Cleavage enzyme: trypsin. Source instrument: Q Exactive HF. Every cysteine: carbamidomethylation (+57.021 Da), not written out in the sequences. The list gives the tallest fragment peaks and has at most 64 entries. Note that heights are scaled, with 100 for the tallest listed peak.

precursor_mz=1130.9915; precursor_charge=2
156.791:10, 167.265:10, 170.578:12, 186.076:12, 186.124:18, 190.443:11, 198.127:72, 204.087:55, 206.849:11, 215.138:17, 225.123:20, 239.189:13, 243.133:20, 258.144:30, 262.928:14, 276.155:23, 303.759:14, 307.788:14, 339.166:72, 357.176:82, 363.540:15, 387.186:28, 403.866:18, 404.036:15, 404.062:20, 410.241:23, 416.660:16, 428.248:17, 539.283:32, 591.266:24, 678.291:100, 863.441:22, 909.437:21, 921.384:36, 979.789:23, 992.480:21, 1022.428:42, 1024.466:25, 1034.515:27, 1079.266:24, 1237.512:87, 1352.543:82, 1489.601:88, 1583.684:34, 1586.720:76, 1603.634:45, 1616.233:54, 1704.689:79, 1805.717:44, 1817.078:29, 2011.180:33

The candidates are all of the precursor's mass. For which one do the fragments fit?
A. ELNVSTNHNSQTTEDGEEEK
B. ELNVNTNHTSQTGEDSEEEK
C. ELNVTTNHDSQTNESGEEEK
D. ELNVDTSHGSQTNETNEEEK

The answer is C, ELNVTTNHDSQTNESGEEEK.

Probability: 99%
Ion assignments:
276.155: y_2
591.266: y_5
678.291: y_6
921.384: y_8
1022.428: y_9
1237.512: y_11
1352.543: y_12
1489.601: y_13
1603.634: y_14
1704.689: y_15
1805.717: y_16
243.133: b_2
357.176: b_3
909.437: b_8
1024.466: b_9
1583.684: b_14
258.144: y_2-H2O
387.186: y_3-H2O
225.123: b_2-H2O
339.166: b_3-H2O
539.283: b_5-H2O
215.138: a_2
428.248: internal LNVT